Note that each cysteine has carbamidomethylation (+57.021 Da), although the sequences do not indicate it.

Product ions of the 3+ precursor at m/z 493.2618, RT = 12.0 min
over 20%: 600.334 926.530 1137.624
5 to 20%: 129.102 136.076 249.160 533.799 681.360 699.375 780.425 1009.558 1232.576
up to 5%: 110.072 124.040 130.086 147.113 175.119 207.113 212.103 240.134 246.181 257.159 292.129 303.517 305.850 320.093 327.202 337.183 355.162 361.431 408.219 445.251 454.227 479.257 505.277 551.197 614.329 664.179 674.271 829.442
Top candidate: LYAGM(ox)PTKPEQVK (strong)
Precursor mass error: -0.7 ppm
Intensity explained: 73%
Backbone bonds with an ion: 4 of 12
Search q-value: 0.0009
From protein: Uncharacterized protein (CHLRE_12g484700v5, A8JHV4)
Residues: 93-105
Taxon: Chlamydomonas reinhardtii
Precursor neutral mass: 1476.764 Da
Fragment annotation:
926.530 y8
1137.624 y11-CH4SO
600.334 y5
136.076 immonium Y
1009.558 y9-CH4SO
249.160 a2
129.102 y1-H2O
681.360 int(PTKPEQ)
292.129 int(YAG)
355.162 int(PEQ)
327.202 int(PTK)
454.227 int(PEQV)
147.113 y1
130.086 y1-NH3
246.181 y2

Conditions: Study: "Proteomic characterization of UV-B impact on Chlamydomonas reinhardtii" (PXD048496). Source organism: Chlamydomonas reinhardtii. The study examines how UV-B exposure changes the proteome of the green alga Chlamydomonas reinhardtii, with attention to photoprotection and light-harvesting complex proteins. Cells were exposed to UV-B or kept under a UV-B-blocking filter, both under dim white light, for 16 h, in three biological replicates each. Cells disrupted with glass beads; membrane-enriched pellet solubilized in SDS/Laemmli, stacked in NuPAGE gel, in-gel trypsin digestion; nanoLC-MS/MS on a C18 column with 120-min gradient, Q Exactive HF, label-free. Sample details: material: cells, membrane-enriched pellet; treatment: control (UV-B blocked); time: 16 h; medium: High Salt Medium. Peptides were generated by digestion with trypsin. Analysis was carried out on Q Exactive HF.